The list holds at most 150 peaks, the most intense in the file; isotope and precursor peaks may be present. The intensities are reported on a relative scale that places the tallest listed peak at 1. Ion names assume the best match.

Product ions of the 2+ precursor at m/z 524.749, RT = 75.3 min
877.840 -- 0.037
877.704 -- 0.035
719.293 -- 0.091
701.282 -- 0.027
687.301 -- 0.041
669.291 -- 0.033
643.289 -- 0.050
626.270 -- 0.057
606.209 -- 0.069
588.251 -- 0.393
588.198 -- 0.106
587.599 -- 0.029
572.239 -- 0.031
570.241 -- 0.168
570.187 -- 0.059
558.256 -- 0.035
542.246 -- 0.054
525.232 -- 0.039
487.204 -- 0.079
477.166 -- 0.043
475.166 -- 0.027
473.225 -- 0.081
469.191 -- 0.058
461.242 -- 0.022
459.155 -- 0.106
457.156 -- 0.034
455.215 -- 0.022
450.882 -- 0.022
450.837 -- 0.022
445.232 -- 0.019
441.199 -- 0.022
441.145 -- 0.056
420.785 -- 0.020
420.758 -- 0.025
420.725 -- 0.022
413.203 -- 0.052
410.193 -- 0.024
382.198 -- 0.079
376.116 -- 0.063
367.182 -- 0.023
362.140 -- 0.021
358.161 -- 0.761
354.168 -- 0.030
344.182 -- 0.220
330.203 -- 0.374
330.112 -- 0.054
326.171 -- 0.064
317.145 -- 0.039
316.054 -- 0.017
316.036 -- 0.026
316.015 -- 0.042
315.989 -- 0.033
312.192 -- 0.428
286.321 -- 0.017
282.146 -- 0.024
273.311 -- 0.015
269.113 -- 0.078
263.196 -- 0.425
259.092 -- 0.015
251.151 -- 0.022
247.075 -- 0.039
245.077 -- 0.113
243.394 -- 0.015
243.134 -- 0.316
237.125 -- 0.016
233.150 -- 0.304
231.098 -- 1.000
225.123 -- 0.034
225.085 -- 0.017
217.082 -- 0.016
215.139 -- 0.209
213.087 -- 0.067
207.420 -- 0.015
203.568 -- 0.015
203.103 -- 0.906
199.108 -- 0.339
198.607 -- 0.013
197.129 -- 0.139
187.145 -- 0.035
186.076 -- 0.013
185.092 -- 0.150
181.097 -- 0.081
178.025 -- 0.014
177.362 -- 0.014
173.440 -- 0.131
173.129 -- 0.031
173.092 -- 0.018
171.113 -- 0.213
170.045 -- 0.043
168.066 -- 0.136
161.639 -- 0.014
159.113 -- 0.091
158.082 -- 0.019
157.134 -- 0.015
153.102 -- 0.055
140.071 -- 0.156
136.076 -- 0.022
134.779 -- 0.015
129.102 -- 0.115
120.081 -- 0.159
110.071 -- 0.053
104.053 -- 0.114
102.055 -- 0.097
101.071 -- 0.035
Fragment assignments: 233.150 is y2, 330.203 is y3, 461.242 is y4, 231.098 is b2, 344.182 is b3, 473.225 is b4, 588.251 is b5, 719.293 is b6, 215.139 is y2-18, 312.192 is y3-18, 558.256 is y5-18, 687.301 is y6-18, 213.087 is b2-18, 326.171 is b3-18, 455.215 is b4-18, 570.241 is b5-18, 701.282 is b6-18, 203.103 is a2, 445.232 is a4, 171.113 is int(PT-28), 181.097 is int(PT-18), 199.108 is int(PT), 217.082 is int(ED-28), 225.123 is int(EI-18), 243.134 is int(EI), 245.077 is int(ED), 247.075 is int(DM), 358.161 is int(IED), 376.116 is int(EDM), 487.204 is int(EIED), 102.055 is Imm-E, 104.053 is Imm-M
Hits: {"TEIEDMPTL": 0.99}
PTMs: none
Explained intensity: 65%
Bonds covered: 6 of 8
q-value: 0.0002
Protein: E3 ubiquitin-protein ligase RNF168 (RNF168, Q8IYW5)
Species: Homo sapiens
Measured neutral mass: 1047.483 Da
Order not shown by the fragments: T1-E2, T8-L9

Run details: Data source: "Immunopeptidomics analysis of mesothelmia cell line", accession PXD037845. Origin (species): Homo sapiens. Data were acquired on peptides that had not been treated with a protease. The mass spectrometer was Orbitrap Fusion.